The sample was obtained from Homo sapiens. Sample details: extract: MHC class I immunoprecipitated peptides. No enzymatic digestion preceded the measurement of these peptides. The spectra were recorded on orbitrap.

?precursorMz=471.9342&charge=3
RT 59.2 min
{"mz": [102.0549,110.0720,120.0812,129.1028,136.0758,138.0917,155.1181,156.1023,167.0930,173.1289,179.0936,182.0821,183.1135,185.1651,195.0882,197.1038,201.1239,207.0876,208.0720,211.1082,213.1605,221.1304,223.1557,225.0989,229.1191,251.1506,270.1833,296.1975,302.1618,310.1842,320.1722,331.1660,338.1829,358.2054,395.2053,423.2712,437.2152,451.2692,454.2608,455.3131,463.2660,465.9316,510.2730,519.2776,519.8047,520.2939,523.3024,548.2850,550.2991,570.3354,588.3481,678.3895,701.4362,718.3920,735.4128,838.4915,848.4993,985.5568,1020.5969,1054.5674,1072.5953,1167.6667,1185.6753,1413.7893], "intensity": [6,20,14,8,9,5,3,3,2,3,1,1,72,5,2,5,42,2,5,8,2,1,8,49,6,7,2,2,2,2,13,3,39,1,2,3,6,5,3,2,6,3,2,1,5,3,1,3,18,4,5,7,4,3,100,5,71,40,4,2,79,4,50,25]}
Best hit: EVISHIGKLRDF [99%]
Elemental formula: C64H104N18O18 | Precursor mass error: +2.2 ppm | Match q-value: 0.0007 | Source protein: Syntaxin-18 (STX18, Q9P2W9) | Measured neutral mass: 1412.781 Da | Residues the ladder does not order: E1-V2, R10-F12
What each peak is:
437.2152,y3
550.2991,y4
678.3895,y5
735.4128,y6
848.4993,y7
985.5568,y8
1072.5953,y9
1185.6753,y10
229.1191,b2
1054.5674,y9-18
1167.6667,y10-18
211.1082,b2-18
548.2850,b5-18
718.3920,b7-18
102.0549,a1
201.1239,a2
465.9316,precursor-18(3+)
1413.7893,precursor
185.1651,int. VI-28
197.1038,int. SH-28
207.0876,int. SH-18
213.1605,int. VI
223.1557,int. HI-28
225.0989,int. SH
251.1506,int. HI
320.1722,int. ISH-18
338.1829,int. ISH
395.2053,int. SHIG
451.2692,int. ISHI
455.3131,int. GKLR
110.0720,imm(H)
120.0812,imm(F)